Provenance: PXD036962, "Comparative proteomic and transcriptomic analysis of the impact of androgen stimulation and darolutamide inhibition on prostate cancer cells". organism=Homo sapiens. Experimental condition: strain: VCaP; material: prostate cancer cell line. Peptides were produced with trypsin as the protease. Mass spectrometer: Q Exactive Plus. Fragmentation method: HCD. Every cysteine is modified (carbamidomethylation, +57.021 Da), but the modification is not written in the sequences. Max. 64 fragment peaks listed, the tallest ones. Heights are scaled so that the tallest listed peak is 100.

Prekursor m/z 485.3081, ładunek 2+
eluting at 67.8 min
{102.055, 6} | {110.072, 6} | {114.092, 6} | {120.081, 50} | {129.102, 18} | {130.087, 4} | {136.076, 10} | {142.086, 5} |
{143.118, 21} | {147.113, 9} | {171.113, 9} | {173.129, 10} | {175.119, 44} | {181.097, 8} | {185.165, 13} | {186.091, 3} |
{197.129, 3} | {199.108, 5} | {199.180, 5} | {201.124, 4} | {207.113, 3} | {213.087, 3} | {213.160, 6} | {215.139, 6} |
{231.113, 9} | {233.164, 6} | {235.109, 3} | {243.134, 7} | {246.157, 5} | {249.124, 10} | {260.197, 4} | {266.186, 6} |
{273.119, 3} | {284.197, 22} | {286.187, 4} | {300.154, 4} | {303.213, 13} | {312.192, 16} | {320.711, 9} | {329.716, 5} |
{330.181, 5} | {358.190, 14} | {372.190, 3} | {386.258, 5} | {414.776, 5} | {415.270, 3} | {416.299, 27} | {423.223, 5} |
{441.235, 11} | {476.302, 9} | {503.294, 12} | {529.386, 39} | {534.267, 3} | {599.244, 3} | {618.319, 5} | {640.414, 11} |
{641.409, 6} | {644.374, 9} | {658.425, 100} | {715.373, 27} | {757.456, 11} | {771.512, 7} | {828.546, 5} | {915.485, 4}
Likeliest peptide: (fo)-IGIEIIKR (probable, 90%)
Formula: C44H80N12O12
Theoretical neutral mass: 968.6019 Da
Precursor mass error: -0.2 ppm
Bonds covered: 7 of 7
Taxon: Homo sapiens
Peak annotations:
{102.055, 6} <imm E> | {110.072, 6} <n/a> | {114.092, 6} <a(1)> | {120.081, 50} <n/a> | {129.102, 18} <n/a> | {130.087, 4} <n/a> | {136.076, 10} <n/a> | {142.086, 5} <b(1)> |
{143.118, 21} <n/a> | {147.113, 9} <n/a> | {171.113, 9} <a(2)> | {173.129, 10} <n/a> | {175.119, 44} <y(1)> | {181.097, 8} <b(2)-H2O> | {185.165, 13} <n/a> | {186.091, 3} <n/a> |
{197.129, 3} <n/a> | {199.108, 5} <b(2)> | {199.180, 5} <n/a> | {201.124, 4} <n/a> | {207.113, 3} <n/a> | {213.087, 3} <n/a> | {213.160, 6} <n/a> | {215.139, 6} <IE-CO internal> |
{231.113, 9} <n/a> | {233.164, 6} <n/a> | {235.109, 3} <n/a> | {243.134, 7} <IE internal> | {246.157, 5} <n/a> | {249.124, 10} <n/a> | {260.197, 4} <n/a> | {266.186, 6} <n/a> |
{273.119, 3} <n/a> | {284.197, 22} <a(3)> | {286.187, 4} <y(2)-NH3> | {300.154, 4} <GIE internal> | {303.213, 13} <y(2)> | {312.192, 16} <b(3)> | {320.711, 9} <y(5)-H2O++> | {329.716, 5} <y(5)++> |
{330.181, 5} <n/a> | {358.190, 14} <n/a> | {372.190, 3} <n/a> | {386.258, 5} <y(6)++> | {414.776, 5} <n/a> | {415.270, 3} <n/a> | {416.299, 27} <y(3)> | {423.223, 5} <b(4)-H2O> |
{441.235, 11} <b(4)> | {476.302, 9} <parent-H2O++> | {503.294, 12} <n/a> | {529.386, 39} <y(4)> | {534.267, 3} <n/a> | {599.244, 3} <n/a> | {618.319, 5} <n/a> | {640.414, 11} <y(5)-H2O> |
{641.409, 6} <n/a> | {644.374, 9} <n/a> | {658.425, 100} <y(5)> | {715.373, 27} <n/a> | {757.456, 11} <n/a> | {771.512, 7} <y(6)> | {828.546, 5} <n/a> | {915.485, 4} <n/a>